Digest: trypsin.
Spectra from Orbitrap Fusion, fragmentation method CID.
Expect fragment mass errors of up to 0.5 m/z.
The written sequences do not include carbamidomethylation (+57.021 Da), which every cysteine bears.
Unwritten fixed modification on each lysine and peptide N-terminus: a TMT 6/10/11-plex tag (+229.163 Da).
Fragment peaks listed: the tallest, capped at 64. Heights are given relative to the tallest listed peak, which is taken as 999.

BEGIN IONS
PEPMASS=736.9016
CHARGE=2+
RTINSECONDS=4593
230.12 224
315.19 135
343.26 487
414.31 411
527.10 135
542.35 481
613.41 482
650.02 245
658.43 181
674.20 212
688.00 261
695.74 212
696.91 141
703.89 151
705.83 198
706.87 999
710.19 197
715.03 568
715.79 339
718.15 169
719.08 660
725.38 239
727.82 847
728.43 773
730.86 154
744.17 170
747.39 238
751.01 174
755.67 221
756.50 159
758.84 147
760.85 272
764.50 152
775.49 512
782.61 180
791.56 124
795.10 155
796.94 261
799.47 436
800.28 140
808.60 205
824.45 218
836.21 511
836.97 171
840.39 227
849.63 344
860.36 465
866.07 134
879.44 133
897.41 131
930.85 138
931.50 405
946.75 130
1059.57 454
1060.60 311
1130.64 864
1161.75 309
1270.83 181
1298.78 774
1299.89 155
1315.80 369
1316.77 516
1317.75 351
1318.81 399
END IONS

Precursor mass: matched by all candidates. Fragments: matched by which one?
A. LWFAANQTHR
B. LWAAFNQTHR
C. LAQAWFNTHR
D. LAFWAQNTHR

Answer C: LAQAWFNTHR. Matching b and y ions: 8 for A, 6 for B, 15 for C and 11 for D.

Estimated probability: 0.99
Annotated peaks:
ion	m/z
a1	315.19
b1	343.26
b2	414.31
b3	542.35
b4	613.41
b9(2+)	650.02
precursor-18(2+)	727.82
b5	799.47
b5 13C	800.28
y6	860.36
y7	931.50
y8	1059.57
y9	1130.64
b8	1161.75
b9	1298.78
b9 13C	1299.89